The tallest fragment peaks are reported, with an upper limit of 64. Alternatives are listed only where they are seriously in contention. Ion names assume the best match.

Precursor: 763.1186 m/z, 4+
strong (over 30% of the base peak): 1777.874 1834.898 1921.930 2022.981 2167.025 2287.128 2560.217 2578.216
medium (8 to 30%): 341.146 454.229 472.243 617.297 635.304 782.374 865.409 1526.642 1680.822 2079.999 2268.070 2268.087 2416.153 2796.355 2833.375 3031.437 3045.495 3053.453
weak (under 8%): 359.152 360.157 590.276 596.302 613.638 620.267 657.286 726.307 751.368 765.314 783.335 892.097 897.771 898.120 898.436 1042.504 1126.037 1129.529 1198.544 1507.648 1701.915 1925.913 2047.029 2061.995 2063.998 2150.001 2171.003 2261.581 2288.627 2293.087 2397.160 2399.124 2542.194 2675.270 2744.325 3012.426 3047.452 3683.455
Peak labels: b4-H2O (341.146), b5-H2O (454.229), b5 (472.243), b6-H2O (617.297), b6 (635.304), b7 (782.374), b8-H2O (865.409), y24(3+) (897.771), y21-NH3(2+) (1126.037), b16 (1680.822), y15 (1777.874), y16 (1834.898), y17 (1921.930), y18 (2022.981), y19-H2O (2061.995), y19 (2079.999), y20-NH3 (2150.001), y20 (2167.025), y21 (2268.070), y23-H2O (2560.217), y23 (2578.216), y25-H2O (2744.325), y26 (2833.375)
Candidate sequences:
1. ESAAIYFTSGTSGPPK[+86.0368]MAEHSHC[+57.0215]SLGIK (speculative)
Precursor neutral mass: 3048.445 Da

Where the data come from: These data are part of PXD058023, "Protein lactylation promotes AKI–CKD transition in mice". The material is from Mus musculus. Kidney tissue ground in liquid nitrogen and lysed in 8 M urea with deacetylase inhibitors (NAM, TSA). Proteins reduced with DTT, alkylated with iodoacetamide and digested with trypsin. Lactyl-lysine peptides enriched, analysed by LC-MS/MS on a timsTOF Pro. The sample: material: kidney. The sample was digested using trypsin. Instrument | timsTOF Pro. Peaks come from MaxQuant's processed lists, in which most multiply charged fragments are given as 1+.